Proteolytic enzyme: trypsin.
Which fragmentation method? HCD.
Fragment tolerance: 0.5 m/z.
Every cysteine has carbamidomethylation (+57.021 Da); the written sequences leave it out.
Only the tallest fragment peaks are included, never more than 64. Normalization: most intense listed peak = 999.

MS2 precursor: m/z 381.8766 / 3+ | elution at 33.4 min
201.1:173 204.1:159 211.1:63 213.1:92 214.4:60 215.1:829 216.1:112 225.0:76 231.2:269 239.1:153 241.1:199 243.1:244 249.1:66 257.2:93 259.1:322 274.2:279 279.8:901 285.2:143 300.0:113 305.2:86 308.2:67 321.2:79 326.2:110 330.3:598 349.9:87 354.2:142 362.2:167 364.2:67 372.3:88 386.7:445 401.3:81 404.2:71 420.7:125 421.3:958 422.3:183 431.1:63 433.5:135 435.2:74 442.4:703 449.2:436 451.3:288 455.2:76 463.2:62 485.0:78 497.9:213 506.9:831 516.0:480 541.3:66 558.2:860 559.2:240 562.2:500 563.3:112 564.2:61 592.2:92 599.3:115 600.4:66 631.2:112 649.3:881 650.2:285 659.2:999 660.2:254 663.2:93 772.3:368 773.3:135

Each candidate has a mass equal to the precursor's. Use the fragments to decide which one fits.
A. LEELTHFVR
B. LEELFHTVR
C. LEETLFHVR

Option A.

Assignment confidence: firm, 99%
Interpreted peaks: 659.2 -> y5, 421.3 -> y3, 279.8 -> y4++, 558.2 -> y4, 215.1 -> a2, 330.3 -> y5++, 516.0 -> y8++, 386.7 -> y6++, 772.3 -> y6, 451.3 -> y7++, 274.2 -> y2, 660.2 -> y5 iso1, 243.1 -> b2 or b4++, 559.2 -> y4 iso1, 422.3 -> y3 iso1, 362.2 -> b6++, 354.2 -> b3-H2O, 773.3 -> y6 iso1, 257.2 -> y2-NH3, 372.3 -> b3, 321.2 -> y5-H2O++, 225.0 -> b2-H2O, 404.2 -> y3-NH3, 541.3 -> y4-NH3, 211.1 -> y3++